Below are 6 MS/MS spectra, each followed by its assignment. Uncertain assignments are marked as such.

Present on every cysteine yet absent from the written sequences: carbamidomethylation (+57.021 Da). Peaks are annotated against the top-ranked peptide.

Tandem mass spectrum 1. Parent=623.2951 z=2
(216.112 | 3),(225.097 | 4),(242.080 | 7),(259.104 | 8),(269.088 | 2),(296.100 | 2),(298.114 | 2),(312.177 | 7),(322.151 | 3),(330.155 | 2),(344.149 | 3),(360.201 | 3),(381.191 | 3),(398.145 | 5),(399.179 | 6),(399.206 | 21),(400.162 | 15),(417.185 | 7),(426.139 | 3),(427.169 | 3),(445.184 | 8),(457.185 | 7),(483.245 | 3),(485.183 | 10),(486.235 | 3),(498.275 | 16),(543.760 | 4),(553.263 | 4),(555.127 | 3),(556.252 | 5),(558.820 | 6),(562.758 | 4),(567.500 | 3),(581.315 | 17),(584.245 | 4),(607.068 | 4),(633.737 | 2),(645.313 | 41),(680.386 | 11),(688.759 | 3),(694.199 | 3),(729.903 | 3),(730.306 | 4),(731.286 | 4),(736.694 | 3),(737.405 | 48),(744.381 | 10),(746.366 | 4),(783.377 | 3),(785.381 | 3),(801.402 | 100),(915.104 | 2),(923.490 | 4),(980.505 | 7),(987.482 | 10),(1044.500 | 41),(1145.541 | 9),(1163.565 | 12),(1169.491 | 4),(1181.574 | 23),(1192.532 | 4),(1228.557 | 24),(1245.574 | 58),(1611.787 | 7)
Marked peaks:
m/z 312.177: y2 +HR
m/z 399.206: y3 +S
m/z 498.275: y4 +V
m/z 645.313: y5 +M[Oxidation]
m/z 744.381: y6 +V
m/z 801.402: y7 +G
m/z 987.482: y8 +W
m/z 1044.500: y9 +G
m/z 259.104: b3 +SNG
m/z 445.184: b4 +W
m/z 581.315: y5-CH4SO
m/z 680.386: y6-CH4SO
m/z 737.405: y7-CH4SO
m/z 923.490: y8-CH4SO
m/z 980.505: y9-CH4SO
m/z 242.080: b3-NH3
m/z 427.169: b4-H2O
m/z 485.183: b5-NH3
m/z 584.245: b6-NH3
m/z 731.286: b7-NH3
m/z 783.377: b8-CH4SO
m/z 417.185: a4
m/z 1245.574: prec
m/z 225.097: internal SH
Peptide call: SNGWGVM[Oxidation]VSHR
Match confidence: near certain
Chemical formula: C52H80N18O16S | Error: +2.9 ppm | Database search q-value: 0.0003

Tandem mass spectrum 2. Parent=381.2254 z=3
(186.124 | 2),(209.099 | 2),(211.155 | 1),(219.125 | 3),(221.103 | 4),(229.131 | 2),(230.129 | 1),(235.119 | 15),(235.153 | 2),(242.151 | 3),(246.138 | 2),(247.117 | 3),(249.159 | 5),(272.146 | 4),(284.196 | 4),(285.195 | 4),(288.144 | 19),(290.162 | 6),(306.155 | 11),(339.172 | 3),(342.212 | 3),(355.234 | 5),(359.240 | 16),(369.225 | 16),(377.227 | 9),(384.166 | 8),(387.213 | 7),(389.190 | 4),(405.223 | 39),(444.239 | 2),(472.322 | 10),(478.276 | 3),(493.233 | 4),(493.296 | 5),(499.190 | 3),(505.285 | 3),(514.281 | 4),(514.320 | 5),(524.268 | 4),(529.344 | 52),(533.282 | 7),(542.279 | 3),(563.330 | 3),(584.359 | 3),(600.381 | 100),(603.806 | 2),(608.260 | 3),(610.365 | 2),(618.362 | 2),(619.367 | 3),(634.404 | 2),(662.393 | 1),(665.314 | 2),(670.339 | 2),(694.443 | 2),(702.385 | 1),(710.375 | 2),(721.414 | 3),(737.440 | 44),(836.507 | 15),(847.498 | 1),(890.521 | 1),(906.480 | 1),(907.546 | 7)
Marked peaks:
m/z 359.240: y3 +LAR
m/z 472.322: y4 +I
m/z 529.344: y5 +G
m/z 600.381: y6 +A
m/z 737.440: y7 +H
m/z 369.225: y7++
m/z 836.507: y8 +V
m/z 907.546: y9 +A
m/z 235.119: b2 +HP
m/z 306.155: b3 +A
m/z 405.223: b4 +V
m/z 542.279: b5 +H
m/z 670.339: b7 +AG
m/z 229.131: y2-NH3
m/z 342.212: y3-NH3
m/z 890.521: y9-NH3
m/z 288.144: b3-H2O
m/z 387.213: b4-H2O
m/z 524.268: b5-H2O
m/z 377.227: a4
m/z 242.151: internal AGI
m/z 284.196: internal GIL
m/z 355.234: internal AGIL
m/z 533.282: internal PAVHAG
Peptide call: HPAVHAGILAR
Match confidence: near certain
Chemical formula: C51H84N18O12 | Error: +2.4 ppm | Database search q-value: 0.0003 | Source protein: Bifunctional purine biosynthesis protein ATIC (Atic, Q9CWJ9)

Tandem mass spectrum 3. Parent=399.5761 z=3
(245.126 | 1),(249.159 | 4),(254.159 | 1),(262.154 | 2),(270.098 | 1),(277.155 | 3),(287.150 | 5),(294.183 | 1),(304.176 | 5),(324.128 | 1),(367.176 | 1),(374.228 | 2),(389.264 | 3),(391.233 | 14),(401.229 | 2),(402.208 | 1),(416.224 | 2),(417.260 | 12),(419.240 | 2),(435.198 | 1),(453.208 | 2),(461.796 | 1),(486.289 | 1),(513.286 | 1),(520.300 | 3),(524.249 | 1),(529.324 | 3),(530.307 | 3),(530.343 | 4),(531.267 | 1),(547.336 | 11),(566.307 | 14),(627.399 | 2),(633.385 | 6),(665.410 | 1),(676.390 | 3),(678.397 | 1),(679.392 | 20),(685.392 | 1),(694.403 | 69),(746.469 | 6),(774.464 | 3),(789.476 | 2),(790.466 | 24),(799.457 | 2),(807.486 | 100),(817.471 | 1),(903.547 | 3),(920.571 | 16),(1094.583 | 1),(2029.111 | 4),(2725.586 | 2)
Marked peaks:
m/z 294.183: y2 +FK
m/z 391.233: y3 +P
m/z 547.336: y4 +R
m/z 694.403: y5 +F
m/z 807.486: y6 +L
m/z 920.571: y7 +L
m/z 277.155: b2 +LY
m/z 903.547: b7
m/z 529.324: y4-H2O
m/z 530.307: y4-NH3
m/z 790.466: y6-NH3
m/z 249.159: a2
m/z 245.126: internal PF
m/z 254.159: internal RP
m/z 304.176: internal FR
m/z 401.229: internal FRP
m/z 417.260: internal LFR
m/z 530.343: internal LLFR
Peptide call: LYLLFRPFK
Match confidence: near certain
Chemical formula: C62H93N13O11 | Error: -4.4 ppm | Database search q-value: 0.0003

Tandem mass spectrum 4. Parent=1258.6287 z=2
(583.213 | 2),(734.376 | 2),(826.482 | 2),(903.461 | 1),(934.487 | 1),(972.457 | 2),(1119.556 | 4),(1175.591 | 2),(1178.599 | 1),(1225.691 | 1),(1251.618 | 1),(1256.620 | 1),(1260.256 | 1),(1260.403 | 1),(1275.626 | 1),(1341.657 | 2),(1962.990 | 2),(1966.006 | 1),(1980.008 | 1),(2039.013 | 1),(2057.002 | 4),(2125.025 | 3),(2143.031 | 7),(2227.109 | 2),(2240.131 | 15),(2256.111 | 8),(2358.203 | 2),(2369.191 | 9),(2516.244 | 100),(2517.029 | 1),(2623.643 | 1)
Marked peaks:
m/z 734.376: y6
m/z 934.487: y8 +TV
m/z 1175.591: y11 +PSG
m/z 2240.131: y20
m/z 1178.599: b10
m/z 1341.657: b11 +Y
m/z 2143.031: b19
m/z 2256.111: b20 +I
m/z 2369.191: b21 +L
m/z 2125.025: b19-H2O
m/z 1119.556: b20-H2O++
m/z 2516.244: prec
Peptide call: FEPPLFHPNVYPSGTVCLSILE
Match confidence: very likely
Chemical formula: C118H174N26O33S | Error: -1.1 ppm | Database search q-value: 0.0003 | Source protein: SUMO-conjugating enzyme UBC9 (Ube2i, P63280)

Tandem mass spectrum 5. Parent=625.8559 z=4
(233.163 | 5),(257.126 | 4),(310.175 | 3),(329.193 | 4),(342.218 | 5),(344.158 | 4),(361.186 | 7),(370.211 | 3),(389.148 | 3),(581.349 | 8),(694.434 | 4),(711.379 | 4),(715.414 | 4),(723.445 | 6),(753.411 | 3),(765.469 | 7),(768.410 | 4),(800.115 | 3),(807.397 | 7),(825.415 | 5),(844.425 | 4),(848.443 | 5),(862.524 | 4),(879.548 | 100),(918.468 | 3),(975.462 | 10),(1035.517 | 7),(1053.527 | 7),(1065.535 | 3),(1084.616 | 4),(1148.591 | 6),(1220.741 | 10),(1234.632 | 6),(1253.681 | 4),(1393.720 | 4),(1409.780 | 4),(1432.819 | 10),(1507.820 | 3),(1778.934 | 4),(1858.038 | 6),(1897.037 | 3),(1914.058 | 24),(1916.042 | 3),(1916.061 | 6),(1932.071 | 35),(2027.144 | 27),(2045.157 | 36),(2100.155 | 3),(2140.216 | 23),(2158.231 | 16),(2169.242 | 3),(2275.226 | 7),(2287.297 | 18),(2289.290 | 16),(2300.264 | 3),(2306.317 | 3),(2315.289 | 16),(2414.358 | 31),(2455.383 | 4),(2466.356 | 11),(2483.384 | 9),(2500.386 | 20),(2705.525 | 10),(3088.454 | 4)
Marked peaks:
m/z 329.193: y3 +PGR
m/z 879.548: y8
m/z 1220.741: y11 +IID
m/z 1432.819: y13 +PD
m/z 1914.058: y18
m/z 2027.144: y19 +I
m/z 2140.216: y20 +I
m/z 2287.297: y21 +F
m/z 361.186: b3 +NVF
m/z 715.414: b7
m/z 581.349: y5-NH3
m/z 694.434: y6-NH3
m/z 765.469: y7-NH3
m/z 862.524: y8-NH3
m/z 1897.037: y18-NH3
m/z 344.158: b3-NH3
Peptide call: NVFIIGAT[Dehydrated]NRPDIIDPAILRPGR
Match confidence: long shot

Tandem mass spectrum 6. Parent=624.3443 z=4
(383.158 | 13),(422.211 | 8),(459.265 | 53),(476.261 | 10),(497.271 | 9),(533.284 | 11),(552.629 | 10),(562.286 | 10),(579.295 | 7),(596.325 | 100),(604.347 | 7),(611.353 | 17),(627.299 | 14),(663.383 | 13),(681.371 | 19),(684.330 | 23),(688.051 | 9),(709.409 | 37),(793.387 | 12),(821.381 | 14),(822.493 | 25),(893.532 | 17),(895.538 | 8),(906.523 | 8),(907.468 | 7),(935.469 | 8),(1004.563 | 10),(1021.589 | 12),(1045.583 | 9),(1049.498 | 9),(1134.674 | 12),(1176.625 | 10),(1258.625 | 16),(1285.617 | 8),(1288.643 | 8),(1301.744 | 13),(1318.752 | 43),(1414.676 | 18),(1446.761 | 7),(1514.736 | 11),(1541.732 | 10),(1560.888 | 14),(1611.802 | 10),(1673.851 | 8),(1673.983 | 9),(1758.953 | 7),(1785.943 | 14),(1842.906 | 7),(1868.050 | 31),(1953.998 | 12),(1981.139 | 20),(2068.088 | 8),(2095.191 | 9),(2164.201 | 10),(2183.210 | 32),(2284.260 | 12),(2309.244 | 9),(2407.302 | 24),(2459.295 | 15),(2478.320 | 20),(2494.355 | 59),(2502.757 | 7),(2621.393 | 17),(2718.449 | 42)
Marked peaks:
m/z 459.265: y4
m/z 596.325: y5 +H
m/z 709.409: y6 +I
m/z 822.493: y7 +L
m/z 893.532: y8 +A
m/z 1021.589: y9 +Q
m/z 1134.674: y10 +I
m/z 611.353: y11++ +S
m/z 1318.752: y12 +P
m/z 1560.888: y14 +NK
m/z 1673.983: y15 +L
m/z 604.347: y16+++ +H
m/z 1868.050: y17 +G
m/z 1981.139: y18 +L
m/z 2095.191: y19 +N
m/z 627.299: b6
m/z 684.330: b7 +G
m/z 821.381: b8 +H
m/z 1176.625: b11 +LNK
m/z 1785.943: b17
m/z 579.295: y5-NH3
m/z 1004.563: y9-NH3
m/z 1301.744: y12-NH3
m/z 2164.201: y20-H2O
m/z 383.158: b4-NH3
m/z 2494.355: prec
m/z 422.211: internal NLGH
m/z 497.271: internal PSIQA
Peptide call: QT[Dehydrated]TSNLGHLNKPSIQALIHGLNR
Match confidence: long shot
Close rivals: QTT[Dehydrated]SNLGHLNKPSIQALIHGLNR, long shot; QTTS[Dehydrated]NLGHLNKPSIQALIHGLNR, long shot
Source protein: 26S proteasome non-ATPase regulatory subunit 14 (Psmd14, O35593)

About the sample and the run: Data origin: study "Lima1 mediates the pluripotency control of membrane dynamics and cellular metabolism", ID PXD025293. Derived from Mus musculus. The study examines the role of Lima1 in mouse embryos and pluripotent stem cells, including its control by the naive pluripotency circuit and its function in membrane blebbing and mitochondrial energetics. This proteomics dataset identifies potential Lima1 interactors by proximity-dependent biotinylation followed by enrichment of biotinylated peptides. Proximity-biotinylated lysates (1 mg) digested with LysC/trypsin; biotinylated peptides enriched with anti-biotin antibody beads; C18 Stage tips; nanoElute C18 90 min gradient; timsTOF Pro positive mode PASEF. Protein cleavage by trypsin. Which instrument? timsTOF Pro. Fragment m/z values are singly charged equivalents where a charge could be assigned, and as recorded otherwise.